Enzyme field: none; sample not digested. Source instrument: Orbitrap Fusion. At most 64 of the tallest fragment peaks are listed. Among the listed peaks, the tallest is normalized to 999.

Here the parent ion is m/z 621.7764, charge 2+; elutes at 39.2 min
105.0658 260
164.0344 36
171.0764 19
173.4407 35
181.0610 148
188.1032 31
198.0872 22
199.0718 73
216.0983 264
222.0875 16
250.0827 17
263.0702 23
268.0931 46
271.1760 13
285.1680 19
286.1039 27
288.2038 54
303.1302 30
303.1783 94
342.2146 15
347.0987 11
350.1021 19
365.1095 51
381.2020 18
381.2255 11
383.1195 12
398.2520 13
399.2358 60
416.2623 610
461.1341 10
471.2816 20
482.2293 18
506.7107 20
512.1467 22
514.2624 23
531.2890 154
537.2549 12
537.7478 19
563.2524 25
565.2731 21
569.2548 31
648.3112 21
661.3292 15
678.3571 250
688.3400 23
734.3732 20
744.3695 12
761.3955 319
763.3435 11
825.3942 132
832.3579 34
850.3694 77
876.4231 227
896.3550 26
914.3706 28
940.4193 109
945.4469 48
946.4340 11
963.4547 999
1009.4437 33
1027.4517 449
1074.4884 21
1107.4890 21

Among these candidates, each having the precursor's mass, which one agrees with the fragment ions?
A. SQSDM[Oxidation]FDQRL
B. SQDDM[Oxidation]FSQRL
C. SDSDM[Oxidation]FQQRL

It is A, SQSDM[Oxidation]FDQRL.

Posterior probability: 99%
Explained peaks: 963.4547 (y8-64), 416.2623 (y3), 1027.4517 (y8), 761.3955 (y6-64), 216.0983 (b2), 678.3571 (y5), 876.4231 (y7-64), 531.2890 (y4), 825.3942 (y6), 940.4193 (y7), 199.0718 (b2-17), 399.2358 (y3-17), 288.2038 (y2), 1009.4437 (y8-18), 188.1032 (a2), 569.2548 (y9-18^2), 303.1302 (b3), 286.1039 (b3-17), 514.2624 (y4-17), 263.0702 (int. DM[Oxidation]), 198.0872 (b2-18), 350.1021 (int. SDM[Oxidation]), 285.1680 (int. QR), 661.3292 (y5-17), 271.1760 (y2-17), 398.2520 (y3-18)